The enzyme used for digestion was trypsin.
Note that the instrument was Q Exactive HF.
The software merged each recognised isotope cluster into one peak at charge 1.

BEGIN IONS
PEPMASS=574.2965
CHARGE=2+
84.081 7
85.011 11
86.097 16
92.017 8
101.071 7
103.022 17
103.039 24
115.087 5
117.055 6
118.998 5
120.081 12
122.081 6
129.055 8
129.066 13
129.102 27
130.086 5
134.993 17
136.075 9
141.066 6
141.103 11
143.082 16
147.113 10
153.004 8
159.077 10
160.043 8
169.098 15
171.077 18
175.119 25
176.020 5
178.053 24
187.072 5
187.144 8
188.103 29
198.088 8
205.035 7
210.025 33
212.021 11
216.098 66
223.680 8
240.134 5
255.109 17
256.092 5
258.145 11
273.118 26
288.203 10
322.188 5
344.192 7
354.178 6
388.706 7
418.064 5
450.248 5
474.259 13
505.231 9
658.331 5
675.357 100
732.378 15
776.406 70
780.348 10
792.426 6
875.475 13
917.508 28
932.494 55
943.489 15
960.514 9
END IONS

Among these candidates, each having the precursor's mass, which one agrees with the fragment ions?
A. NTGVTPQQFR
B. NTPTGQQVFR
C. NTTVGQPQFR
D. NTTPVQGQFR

A - NTGVTPQQFR. Count the b and y ions that match: 10 for A, 4 for B, 7 for C and 5 for D.

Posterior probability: 0.99
Annotation: y1 (175.119) | y2 (322.188) | y3 (450.248) | y5 (675.357) | y6 (776.406) | y6++ (388.706) | y7 (875.475) | y8 (932.494) | b2 (216.098) | b3 (273.118) | y5-NH3 (658.331) | b2-H2O (198.088) | b3-H2O (255.109) | b3-NH3 (256.092) | b4-H2O (354.178) | a2 (188.103) | int. TG-H2O (141.066) | int. TG (159.077) | int. TGV-H2O (240.134) | int. TGV (258.145) | Imm-Q (101.071) | Imm-F (120.081)